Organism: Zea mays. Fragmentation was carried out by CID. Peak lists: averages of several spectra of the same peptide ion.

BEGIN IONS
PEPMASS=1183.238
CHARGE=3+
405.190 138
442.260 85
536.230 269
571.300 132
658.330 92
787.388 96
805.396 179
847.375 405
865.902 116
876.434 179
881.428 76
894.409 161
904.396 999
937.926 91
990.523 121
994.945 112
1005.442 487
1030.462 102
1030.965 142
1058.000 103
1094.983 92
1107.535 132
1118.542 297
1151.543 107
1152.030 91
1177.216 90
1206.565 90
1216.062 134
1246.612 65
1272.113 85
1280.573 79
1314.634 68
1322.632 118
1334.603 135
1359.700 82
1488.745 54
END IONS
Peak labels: y3 +EEK at 405.190; y4 +M at 536.230; y7 +PDV at 847.375; y8 +G at 904.396; y9 +T at 1005.442; y12 +SEL at 1334.603; y16²⁺ at 865.902; y17²⁺ +G at 894.409; y18²⁺ +S at 937.926; y19²⁺ +N at 994.945; y20²⁺ +A at 1030.462; y21²⁺ +E at 1094.983; b5 at 442.260; b6 +E at 571.300; b7 +S at 658.330; b8 +F at 805.396; b9 +A at 876.434; b12 +LEQ at 1246.612; b13 +L at 1359.700; b14 +E at 1488.745; b8-H2O at 787.388; precursor-H2O³⁺ at 1177.216; y20²⁺ iso1 at 1030.965
Top hit: VASAIESFALEQLEANSGPAEVSELTGPDVMEEK (prob. 99%)
Explained intensity: 74%
Cleavages seen: 18 of 33